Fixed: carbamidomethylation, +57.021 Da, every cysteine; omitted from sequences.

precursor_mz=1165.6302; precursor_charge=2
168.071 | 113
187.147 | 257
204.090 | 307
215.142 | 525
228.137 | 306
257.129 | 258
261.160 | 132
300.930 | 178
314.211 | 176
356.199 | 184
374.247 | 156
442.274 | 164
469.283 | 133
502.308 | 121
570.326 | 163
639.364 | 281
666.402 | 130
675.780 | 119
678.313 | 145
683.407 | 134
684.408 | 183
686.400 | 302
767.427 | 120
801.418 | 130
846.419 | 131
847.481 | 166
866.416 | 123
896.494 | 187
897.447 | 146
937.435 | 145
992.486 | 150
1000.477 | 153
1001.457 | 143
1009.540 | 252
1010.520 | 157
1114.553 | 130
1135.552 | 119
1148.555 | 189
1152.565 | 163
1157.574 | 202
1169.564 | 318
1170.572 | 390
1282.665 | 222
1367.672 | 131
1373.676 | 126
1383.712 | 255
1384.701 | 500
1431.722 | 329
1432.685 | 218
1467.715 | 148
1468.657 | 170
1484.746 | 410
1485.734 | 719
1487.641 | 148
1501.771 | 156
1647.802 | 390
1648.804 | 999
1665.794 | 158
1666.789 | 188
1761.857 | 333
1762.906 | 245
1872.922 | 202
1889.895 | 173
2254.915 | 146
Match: TLVQQLYTTLCIEQHQLNK - near certain
Modified residues: only the fixed ones; Chemical formula: C102H168N28O32S; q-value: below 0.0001; Protein: Calcium uniporter protein, mitochondrial (MCU, Q8NE86); Location: 181-199; Organism: Homo sapiens
Assigned peaks:
187.15	a2
215.14	b2
261.16	y2
314.21	b3
374.25	y3
442.27	b4
469.28	internal LVQQ
502.31	y4
570.33	b5
639.36	y5
683.41	b6
767.43	y6
1009.54	y8
1152.57	y9-NH3
1169.56	y9
1170.57	y9 M+1
1282.67	y10
1383.71	y11
1467.72	y12-NH3
1484.75	y12
1647.80	y13

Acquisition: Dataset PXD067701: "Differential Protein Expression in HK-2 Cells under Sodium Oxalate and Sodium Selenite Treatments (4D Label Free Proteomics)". Species of origin: Homo sapiens. Conditions of this sample: strain: HK-2; material: cells. Digestion protease: trypsin. Mass spectrometer Q Exactive, fragmentation HCD.